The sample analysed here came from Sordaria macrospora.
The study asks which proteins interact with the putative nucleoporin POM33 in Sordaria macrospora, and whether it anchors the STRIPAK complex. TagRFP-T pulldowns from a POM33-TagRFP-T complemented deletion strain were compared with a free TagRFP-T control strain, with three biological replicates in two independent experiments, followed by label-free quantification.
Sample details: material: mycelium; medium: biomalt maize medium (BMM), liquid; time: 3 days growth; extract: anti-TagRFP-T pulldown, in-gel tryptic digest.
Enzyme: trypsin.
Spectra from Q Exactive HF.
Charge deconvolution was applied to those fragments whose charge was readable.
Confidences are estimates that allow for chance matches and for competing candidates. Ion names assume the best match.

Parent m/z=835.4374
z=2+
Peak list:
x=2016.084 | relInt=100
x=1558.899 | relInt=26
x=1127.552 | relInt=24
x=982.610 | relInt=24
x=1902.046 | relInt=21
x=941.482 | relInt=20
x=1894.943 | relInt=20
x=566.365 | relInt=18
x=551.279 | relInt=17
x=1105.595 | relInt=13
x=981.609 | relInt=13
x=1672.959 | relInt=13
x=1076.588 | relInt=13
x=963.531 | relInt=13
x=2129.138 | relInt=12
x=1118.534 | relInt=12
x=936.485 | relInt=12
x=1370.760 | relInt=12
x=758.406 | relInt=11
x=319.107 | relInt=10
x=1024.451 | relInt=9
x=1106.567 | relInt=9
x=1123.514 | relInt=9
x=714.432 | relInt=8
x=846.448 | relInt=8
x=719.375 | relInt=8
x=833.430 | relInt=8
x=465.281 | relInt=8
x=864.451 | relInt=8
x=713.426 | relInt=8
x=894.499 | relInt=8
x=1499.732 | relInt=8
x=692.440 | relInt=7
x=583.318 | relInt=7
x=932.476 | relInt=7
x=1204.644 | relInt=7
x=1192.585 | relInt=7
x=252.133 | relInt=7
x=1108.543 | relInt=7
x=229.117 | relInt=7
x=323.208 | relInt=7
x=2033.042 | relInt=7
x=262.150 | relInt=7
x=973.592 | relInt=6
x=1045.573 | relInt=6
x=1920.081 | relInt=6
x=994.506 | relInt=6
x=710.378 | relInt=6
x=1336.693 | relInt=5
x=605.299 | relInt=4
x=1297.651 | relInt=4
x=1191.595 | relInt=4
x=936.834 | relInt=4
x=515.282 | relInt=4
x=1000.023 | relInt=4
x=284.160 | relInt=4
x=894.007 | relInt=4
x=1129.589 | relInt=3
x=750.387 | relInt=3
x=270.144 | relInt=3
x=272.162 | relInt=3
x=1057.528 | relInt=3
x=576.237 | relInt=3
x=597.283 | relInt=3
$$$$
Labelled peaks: y(5) = 551.279; y(8) = 941.482; y(9) = 1127.552; y(11) = 1297.651; b(3)-H2O = 284.160
Peptide call: TSIAGLWYNLPGSYK (90%)
Mods: none
Elemental formula: C79H116N18O22
Theoretical neutral mass: 1668.8512 Da
Explained intensity: 10%
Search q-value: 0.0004
From protein: Uncharacterized protein (SMACR_06486, A0A8S8ZIV4)
Protein positions: 308-322
Residues whose order the peaks leave open: T1-A4, G5-L6, Y8-L10, P11-K15